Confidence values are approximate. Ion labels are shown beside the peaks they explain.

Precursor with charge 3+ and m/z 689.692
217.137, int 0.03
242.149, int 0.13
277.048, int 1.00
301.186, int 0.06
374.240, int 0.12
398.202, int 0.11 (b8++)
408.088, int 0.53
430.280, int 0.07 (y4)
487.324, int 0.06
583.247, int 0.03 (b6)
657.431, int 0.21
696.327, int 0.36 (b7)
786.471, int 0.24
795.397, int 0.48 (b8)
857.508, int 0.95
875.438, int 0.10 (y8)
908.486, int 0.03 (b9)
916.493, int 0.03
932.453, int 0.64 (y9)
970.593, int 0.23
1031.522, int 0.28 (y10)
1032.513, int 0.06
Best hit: HGETSALVLQVGGSWDALAR
Match confidence: 90%
Chemical formula: C90H143N27O29
Calculated mass: 2066.0545 Da
Bonds covered: 8 of 19
Protein: Glycine cleavage system transcriptional repressor (PP_1236, Q88NH3)
Protein positions: 46-65
Species: Pseudomonas putida
Neutral mass: 2066.054 Da
Residues the ladder does not order: H1-A6, G13-D16, A17-R20

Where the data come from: Source organism: Pseudomonas putida KT2440. Conditions of this sample: strain: PaW85 (KT2440 isogenic); material: whole cells; genotype: rluA deletion; medium: M9 glucose + casamino acids; time: mid-log phase. The digestion used trypsin. Measured on LTQ Orbitrap XL.